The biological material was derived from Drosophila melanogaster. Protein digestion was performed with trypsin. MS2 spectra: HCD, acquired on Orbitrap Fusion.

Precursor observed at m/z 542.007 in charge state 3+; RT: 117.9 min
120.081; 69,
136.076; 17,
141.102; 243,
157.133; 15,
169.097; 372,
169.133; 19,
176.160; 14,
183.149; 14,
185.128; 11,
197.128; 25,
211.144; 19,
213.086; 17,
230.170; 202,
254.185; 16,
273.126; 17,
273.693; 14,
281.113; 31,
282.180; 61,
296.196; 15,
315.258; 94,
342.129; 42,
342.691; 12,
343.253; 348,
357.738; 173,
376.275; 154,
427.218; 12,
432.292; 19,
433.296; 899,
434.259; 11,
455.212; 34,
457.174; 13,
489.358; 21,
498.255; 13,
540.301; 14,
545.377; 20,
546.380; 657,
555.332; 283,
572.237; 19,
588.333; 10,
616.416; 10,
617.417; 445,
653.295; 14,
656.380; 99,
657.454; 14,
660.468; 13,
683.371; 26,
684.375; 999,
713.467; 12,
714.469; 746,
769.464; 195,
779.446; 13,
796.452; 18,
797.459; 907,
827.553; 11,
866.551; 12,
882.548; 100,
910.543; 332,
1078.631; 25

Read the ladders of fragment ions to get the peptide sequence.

Since the precursor at m/z 542.007 has charge 3+, its neutral mass is 1622.999 Da.

y ladder, starting at 19.018 for water plus a proton, read from the C-terminus:
y1 376.275: +357.257 = K(+229.16)
y2 433.296: +57.021 = G
y3 546.380: +113.084 = L/I
y4 617.417: +71.037 = A
y5 714.469: +97.052 = P
y6 827.553: +113.084 = L/I
Intact peptide (MH+) less the final y ion: 796.45 = residues left unassigned

b series (read from the N-terminus; start 1.007, a proton):
b1 343.253: +342.246 = L/I with the terminal +229.16
b3 555.332: +212.079 = a gap (could be D + P, in either order)
b4 684.375: +129.043 = E
b5 797.459: +113.084 = L/I
b6 910.543: +113.084 = L/I
b8 1078.631: +168.088 = a gap (could be A + P, in either order)
Going from the last b ion to the whole peptide (MH+ minus water): 527.36 = residues left unassigned

From these steps alone: [TMT6plex]-L<gap 212.079>ELLPALGK[TMT6plex]. L is written for L/I.

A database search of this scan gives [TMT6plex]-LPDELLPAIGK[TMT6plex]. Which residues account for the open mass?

PD accounts for the 212.079 gap (calc. 212.080).
Calculated mass 1623.001 Da; observed 1622.999 Da.

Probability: 0.99
Explained peaks: [(141.102, "internal-PA-CO"), (157.133, "internal-AI-CO"), (169.097, "internal-PA"), (183.149, "internal-LP-CO"), (185.128, "internal-AI"), (211.144, "internal-LP"), (213.086, "internal-PD"), (230.170, "whole tag"), (273.693, "y3++"), (282.180, "internal-LPA"), (315.258, "a1"), (342.129, "internal-PDE"), (343.253, "b1"), (357.738, "y5++"), (376.275, "y1"), (433.296, "y2"), (455.212, "internal-PDEL"), (546.380, "y3"), (555.332, "b3"), (617.417, "y4"), (656.380, "a4"), (684.375, "b4"), (714.469, "y5"), (769.464, "a5"), (779.446, "b5-H2O"), (797.459, "b5"), (827.553, "y6"), (882.548, "a6"), (910.543, "b6"), (1078.631, "b8")]